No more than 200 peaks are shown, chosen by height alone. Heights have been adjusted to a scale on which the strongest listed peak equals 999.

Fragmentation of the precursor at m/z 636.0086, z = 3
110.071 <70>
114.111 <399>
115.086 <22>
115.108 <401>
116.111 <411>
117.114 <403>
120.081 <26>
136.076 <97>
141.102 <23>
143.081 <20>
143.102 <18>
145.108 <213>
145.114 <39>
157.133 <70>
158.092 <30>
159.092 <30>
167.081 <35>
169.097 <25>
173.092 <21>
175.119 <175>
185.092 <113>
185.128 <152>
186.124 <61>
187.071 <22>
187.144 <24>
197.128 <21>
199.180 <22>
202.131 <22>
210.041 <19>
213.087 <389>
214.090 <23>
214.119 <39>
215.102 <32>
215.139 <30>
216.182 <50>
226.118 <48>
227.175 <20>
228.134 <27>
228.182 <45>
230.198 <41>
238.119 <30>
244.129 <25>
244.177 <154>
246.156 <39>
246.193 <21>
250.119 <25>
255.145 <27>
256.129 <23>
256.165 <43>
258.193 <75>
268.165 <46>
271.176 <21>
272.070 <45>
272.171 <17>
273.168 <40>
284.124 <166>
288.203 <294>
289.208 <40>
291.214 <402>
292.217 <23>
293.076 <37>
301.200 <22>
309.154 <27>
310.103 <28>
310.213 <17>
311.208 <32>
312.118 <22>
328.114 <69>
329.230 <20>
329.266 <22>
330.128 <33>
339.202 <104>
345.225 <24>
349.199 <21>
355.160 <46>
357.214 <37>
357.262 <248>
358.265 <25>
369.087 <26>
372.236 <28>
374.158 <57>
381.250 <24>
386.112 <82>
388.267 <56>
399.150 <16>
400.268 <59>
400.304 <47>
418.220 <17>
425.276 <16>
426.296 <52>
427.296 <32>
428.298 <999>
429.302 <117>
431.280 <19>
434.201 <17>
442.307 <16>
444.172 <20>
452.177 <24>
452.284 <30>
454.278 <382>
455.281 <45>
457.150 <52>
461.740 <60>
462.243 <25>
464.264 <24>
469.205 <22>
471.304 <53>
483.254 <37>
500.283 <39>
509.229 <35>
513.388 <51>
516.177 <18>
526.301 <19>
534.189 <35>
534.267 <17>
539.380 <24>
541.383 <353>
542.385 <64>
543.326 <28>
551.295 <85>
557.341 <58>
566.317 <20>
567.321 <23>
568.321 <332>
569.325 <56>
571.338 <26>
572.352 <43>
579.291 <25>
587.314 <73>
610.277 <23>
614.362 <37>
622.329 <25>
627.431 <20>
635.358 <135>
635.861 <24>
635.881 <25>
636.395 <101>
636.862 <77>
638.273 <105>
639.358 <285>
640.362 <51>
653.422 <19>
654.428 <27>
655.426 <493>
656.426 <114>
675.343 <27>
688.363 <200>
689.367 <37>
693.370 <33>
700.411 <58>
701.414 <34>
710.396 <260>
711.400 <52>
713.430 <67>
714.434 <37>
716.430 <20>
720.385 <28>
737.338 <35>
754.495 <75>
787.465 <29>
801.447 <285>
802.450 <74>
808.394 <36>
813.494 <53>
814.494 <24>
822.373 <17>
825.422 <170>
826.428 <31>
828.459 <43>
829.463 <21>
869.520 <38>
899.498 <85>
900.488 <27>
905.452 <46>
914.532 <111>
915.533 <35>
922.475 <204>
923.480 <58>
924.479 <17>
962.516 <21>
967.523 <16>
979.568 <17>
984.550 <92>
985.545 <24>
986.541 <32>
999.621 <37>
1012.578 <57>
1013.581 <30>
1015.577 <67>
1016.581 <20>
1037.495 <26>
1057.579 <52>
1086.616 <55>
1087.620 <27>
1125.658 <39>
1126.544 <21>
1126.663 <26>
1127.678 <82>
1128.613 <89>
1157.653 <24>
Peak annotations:
| m/z | ion |
|---|---|
| 291.214 | y1 +K(itraq4) |
| 454.278 | y2 +Y |
| 568.321 | y3 +N |
| 639.358 | y4 +A |
| 710.396 | y5 +A |
| 825.422 | y6 +D |
| 922.475 | y7 +P |
| 461.740 | y7^2+ |
| 1037.495 | y8 +D |
| 244.177 | b1 +(itraq4)-V |
| 357.262 | b2 +I |
| 428.298 | b3 +A |
| 541.383 | b4 +I |
| 655.426 | b5 +N |
| 754.495 | b6 +V |
| 869.520 | b7 +D |
| 984.550 | b8 +D |
| 551.295 | y3-NH3 |
| 622.329 | y4-NH3 |
| 693.370 | y5-NH3 |
| 808.394 | y6-NH3 |
| 905.452 | y7-NH3 |
| 967.523 | b8-NH3 |
| 216.182 | a1 |
| 329.266 | a2 |
| 400.304 | a3 |
| 513.388 | a4 |
| 627.431 | a5 |
| 115.086 | internal AA-CO |
| 143.081 | internal AA |
| 157.133 | internal IA-CO |
| 185.092 | internal DP-CO |
| 185.128 | internal IA |
| 186.124 | internal NV-CO |
| 187.071 | internal DA |
| 213.087 | internal DP |
| 214.119 | internal NV |
| 215.102 | internal VD |
| 228.134 | internal IN |
| 284.124 | internal PDA |
| 328.114 | internal DDP |
| 330.128 | internal VDD |
| 355.160 | internal PDAA |
| 399.150 | internal DPDA |
| 444.172 | internal NVDD |
| 469.205 | internal PDAAN |
| 136.076 | imm(Y) |
| 145.108 | whole tag |
| 114.111 | reporter ion |
| 115.108 | reporter ion |
| 116.111 | reporter ion |
| 117.114 | reporter ion |
| 214.090 | internal DP isotope |
| 292.217 | y1 isotope |
| 358.265 | b2 isotope |
| 429.302 | b3 isotope |
| 455.281 | y2 isotope |
| 462.243 | y7^2+ isotope |
| 542.385 | b4 isotope |
| 569.325 | y3 isotope |
| 640.362 | y4 isotope |
| 656.426 | b5 isotope |
| 711.400 | y5 isotope |
| 826.428 | y6 isotope |
| 923.480 | y7 isotope |
| 924.479 | y7 2nd isotope |
| 985.545 | b8 isotope |
Candidate: (itraq4)-VIAINVDDPDAANYK(itraq4) (99%)
Calculated mass: 1905.0087 Da
Precursor mass error: -2.5 ppm
Matched intensity: 61%
Taxon: Mus musculus
Precursor neutral mass: 1905.004 Da

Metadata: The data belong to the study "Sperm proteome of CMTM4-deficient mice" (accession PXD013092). Origin (species): Mus musculus. Sample conditions: material: sperm; itraq mix: Cmtm4 knockout and wild type. The peptides result from digestion with trypsin. Instrument for these spectra: Q Exactive.